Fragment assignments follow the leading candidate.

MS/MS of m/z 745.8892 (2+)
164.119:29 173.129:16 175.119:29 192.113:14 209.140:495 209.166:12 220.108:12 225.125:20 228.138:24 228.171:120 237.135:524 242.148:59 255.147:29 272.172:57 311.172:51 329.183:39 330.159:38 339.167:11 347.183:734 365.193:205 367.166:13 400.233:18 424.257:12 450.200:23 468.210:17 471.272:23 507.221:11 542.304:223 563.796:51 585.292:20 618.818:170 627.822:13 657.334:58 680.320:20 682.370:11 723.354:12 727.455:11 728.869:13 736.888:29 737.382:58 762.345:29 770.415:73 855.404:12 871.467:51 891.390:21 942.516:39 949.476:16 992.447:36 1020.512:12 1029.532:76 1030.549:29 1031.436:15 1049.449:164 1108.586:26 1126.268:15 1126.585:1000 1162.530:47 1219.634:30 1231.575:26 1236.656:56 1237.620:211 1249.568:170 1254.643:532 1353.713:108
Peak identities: 175.119 -> y1+, 272.172 -> y2+, 400.233 -> y3+, 471.272 -> y4+, 542.304 -> y5+, 657.334 -> y6+, 770.415 -> y7+, 871.467 -> y8+, 1029.532 -> y10+, 1126.585 -> y11+, 563.796 -> y11++, 1254.643 -> y12+, 627.822 -> y12++, 1353.713 -> y13+, 237.135 -> b2+, 365.193 -> b3+, 949.476 -> b9+, 1020.512 -> b10+, 255.147 -> y2-NH3+, 1237.620 -> y12-NH3+, 618.818 -> y12-H2O++, 347.183 -> b3-H2O+, 209.140 -> a2+, 736.888 -> prec-H2O++, 737.382 -> prec-NH3++, 585.292 -> int. PSATLD
Best candidate: HVQPSATLDAAQPR, 0.99
Theoretical neutral mass: 1489.7637 Da
Error: +0.1 ppm
Intensity explained: 79%
Protein: Superoxide dismutase [Cu-Zn] (SOD3, A0A9L0SUY6)
Cleavage: one end was not made by the enzyme
Residues whose order the peaks leave open: S5-A6

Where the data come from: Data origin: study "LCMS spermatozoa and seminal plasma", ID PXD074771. Material from Equus caballus was analysed. Experimental condition: material: spermatozoa (semen pellet). Enzymatic digestion was performed using trypsin. Note that the data were acquired on Q Exactive HF with HCD fragmentation.